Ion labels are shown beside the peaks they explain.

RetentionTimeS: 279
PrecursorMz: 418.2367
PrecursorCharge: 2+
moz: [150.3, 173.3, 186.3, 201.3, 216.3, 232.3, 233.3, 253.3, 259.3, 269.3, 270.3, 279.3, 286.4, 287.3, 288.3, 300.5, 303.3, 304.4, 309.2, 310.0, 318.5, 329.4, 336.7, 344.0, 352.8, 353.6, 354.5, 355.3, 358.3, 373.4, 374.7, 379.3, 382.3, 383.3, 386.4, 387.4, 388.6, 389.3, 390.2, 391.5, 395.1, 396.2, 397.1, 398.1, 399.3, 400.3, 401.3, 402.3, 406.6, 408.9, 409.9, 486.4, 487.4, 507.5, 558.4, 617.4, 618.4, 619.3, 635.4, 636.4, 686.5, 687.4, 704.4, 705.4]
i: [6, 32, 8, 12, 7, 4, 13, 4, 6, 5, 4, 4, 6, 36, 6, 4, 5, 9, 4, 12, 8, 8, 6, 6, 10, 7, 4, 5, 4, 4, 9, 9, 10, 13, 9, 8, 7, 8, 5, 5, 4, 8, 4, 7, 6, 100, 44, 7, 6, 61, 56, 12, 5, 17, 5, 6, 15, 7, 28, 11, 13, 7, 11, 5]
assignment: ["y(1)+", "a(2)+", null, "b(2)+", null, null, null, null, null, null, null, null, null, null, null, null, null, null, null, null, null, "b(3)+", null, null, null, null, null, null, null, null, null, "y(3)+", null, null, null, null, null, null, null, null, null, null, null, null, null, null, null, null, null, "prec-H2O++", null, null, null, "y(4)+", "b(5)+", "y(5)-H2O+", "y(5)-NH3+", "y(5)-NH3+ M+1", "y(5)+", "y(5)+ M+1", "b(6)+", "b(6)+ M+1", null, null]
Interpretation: SLQKTKM
Probability: 98%
Precursor mass error: -5.4 ppm
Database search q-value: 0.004

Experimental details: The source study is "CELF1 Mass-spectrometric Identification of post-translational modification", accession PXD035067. This sample is of Homo sapiens origin. Conditions of this sample: strain: MCF-10A; material: cells, GFP-CELF1 immunoprecipitate gel band; genotype: overexpression of GFP-tagged wild-type CELF1; extract: chymotrypsin digest. The enzyme used for digestion was chymotrypsin. Acquisition details: instrument Orbitrap Fusion Lumos, fragmentation CID. Fragment m/z values are accurate only to about 0.5.